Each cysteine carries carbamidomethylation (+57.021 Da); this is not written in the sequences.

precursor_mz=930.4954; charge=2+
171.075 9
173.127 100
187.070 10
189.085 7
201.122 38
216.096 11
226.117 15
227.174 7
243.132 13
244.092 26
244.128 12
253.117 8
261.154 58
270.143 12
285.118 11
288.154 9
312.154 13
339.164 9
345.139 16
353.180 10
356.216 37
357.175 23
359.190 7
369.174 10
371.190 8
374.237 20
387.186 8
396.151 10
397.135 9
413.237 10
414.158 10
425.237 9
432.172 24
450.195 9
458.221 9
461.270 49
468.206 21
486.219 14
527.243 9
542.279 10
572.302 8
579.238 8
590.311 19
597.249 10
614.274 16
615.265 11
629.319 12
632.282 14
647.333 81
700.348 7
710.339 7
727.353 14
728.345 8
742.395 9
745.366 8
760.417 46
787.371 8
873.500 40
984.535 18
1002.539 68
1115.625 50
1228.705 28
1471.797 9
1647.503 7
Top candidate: SLSTNELIELLGESLNK
Assignment confidence: 99%
Calculated mass: 1858.9888 Da
Error: -6.7 ppm
Intensity explained: 82%
Cleavages seen: 13 of 16
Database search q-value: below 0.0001
Protein's organism: Flavobacterium johnsoniae
Observed mass: 1858.976 Da
Ion assignments: 171.075 (ST-18 internal), 173.127 (a2), 187.070 (GE internal), 189.085 (ST internal), 201.122 (b2), 216.096 (TN internal), 227.174 (LI internal), 243.132 (EL internal), 244.092 (NE internal), 244.128 (y2-17), 261.154 (y2), 270.143 (b3-18), 288.154 (b3), 339.164 (NEL-18 internal), 345.139 (TNE internal), 356.216 (ELI internal), 357.175 (NEL internal), 371.190 (b4-18), 374.237 (y3), 387.186 (LGES internal), 413.237 (ELLG internal), 432.172 (STNE internal), 458.221 (TNEL internal), 461.270 (y4), 486.219 (b5-17), 572.302 (y5-18), 590.311 (y5), 614.274 (b6-18), 615.265 (b6-17), 629.319 (y6-18), 632.282 (b6), 647.333 (y6), 727.353 (b7-18), 728.345 (b7-17), 745.366 (b7), 760.417 (y7), 873.500 (y8), 984.535 (y9-18), 1002.539 (y9), 1115.625 (y10), 1228.705 (y11), 1471.797 (y13)

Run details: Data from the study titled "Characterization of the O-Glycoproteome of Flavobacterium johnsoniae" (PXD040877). Derived from Flavobacterium johnsoniae UW101. Conditions of this sample: strain: UW101; material: soluble fraction; extract: SDS-PAGE gel bands, trypsin digest. The enzyme used for digestion was trypsin. Acquisition instrument: Orbitrap Fusion Lumos.